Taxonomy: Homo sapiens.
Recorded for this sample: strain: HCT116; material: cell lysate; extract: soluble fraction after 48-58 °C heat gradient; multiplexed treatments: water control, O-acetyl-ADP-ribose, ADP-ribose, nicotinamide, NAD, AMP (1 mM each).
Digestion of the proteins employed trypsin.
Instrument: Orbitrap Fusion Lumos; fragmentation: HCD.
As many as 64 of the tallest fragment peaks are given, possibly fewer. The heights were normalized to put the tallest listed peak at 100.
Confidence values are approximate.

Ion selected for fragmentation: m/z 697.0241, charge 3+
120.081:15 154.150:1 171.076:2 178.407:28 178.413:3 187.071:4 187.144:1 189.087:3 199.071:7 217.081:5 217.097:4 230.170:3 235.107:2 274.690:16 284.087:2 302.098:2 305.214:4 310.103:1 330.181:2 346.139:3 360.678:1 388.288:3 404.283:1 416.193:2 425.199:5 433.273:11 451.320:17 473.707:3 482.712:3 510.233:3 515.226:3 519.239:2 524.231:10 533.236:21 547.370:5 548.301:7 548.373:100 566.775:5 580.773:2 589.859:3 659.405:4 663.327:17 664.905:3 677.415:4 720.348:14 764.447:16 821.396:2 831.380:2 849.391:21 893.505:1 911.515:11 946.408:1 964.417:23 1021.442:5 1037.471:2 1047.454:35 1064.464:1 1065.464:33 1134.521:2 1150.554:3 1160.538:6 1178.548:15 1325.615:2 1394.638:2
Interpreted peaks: 451.320 [y1 +K[TMTpro]], 548.373 [y2 +P], 274.690 [y2^2], 677.415 [y3 +E], 764.447 [y4 +S], 911.515 [y5 +F], 433.273 [b1 +[TMTpro]-Q], 548.301 [b2 +D], 663.327 [b3 +D], 720.348 [b4 +G], 849.391 [b5 +E], 964.417 [b6 +D], 1065.464 [b7 +T], 1178.548 [b8 +L], 1325.615 [b9 +F], 659.405 [y3-H2O], 893.505 [y5-H2O], 831.380 [b5-H2O], 946.408 [b6-H2O], 1047.454 [b7-H2O], 1160.538 [b8-H2O], 1394.638 [b10-H2O], 821.396 [a5], 1037.471 [a7], 1150.554 [a8], 187.071 [GE internal], 189.087 [DT-CO internal], 199.071 [DT-H2O internal], 217.081 [DT internal], 217.097 [FS-H2O internal], 235.107 [FS internal], 284.087 [DGE-H2O internal], 302.098 [DGE internal], 120.081 [imm. F], 305.214 [whole tag]
Top hit: [TMTpro]-QDDGEDTLFSEPK[TMTpro] [near certain, 99%]
Modified residues: a TMTpro tag on the N-terminus and a TMTpro tag on K13
Chemical formula: C78[13C]14H143N17[15N]4O33
Precursor error: -0.2 ppm
Share of listed intensity explained: 76%
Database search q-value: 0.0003
Protein: Uncharacterized protein C1orf198 (C1orf198, Q9H425)
Position in protein: 294-306
Taxon: Homo sapiens
Precursor neutral mass: 2088.050 Da